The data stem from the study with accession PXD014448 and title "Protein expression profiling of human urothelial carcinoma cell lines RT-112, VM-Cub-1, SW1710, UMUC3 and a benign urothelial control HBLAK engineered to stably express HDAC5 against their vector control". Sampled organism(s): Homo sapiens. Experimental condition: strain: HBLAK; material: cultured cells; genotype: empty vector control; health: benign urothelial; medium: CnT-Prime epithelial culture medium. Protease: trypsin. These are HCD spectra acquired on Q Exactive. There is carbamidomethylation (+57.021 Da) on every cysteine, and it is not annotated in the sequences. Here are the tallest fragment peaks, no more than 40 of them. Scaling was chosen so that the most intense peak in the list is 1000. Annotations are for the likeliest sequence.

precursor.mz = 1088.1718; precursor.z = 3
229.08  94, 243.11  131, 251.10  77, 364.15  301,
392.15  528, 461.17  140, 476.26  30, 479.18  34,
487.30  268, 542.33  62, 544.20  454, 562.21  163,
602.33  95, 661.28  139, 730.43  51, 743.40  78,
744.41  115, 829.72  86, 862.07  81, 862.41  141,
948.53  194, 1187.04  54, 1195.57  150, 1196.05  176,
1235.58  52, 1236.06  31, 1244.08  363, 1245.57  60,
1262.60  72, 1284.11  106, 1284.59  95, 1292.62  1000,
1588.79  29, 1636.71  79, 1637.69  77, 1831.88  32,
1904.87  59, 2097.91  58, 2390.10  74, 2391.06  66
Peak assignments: 487.30 y4 | 602.33 y5 | 730.43 y6 | 948.53 y8 | 2390.10 y28 | 1195.57 y28²⁺ | 1244.08 y29²⁺ | 1292.62 y30²⁺ | 229.08 b2 | 392.15 b3 | 479.18 b4 | 1187.04 y28-NH3²⁺ | 1235.58 y29-NH3²⁺ | 1284.11 y30-NH3²⁺ | 461.17 b4-H2O | 562.21 b5-H2O | 661.28 b6-H2O | 364.15 a3 | 243.11 internal AGGG | 251.10 internal YS
Best match: (+42.01)-ADYSTVPPPSSGSAGGGGGGGGGGGVNDAFKDALQR (prob. 90%)
PTMs: acetylation on the N-terminus; Molecular formula: C136H208N42O52; Protein match: Far upstream element-binding protein 1 (FUBP1, Q96AE4); Taxon: Homo sapiens; Precursor neutral mass: 3261.494 Da; Stretches of unproven order: A1-D2, T5-V6, P9-D28, A29-F30, A33-R36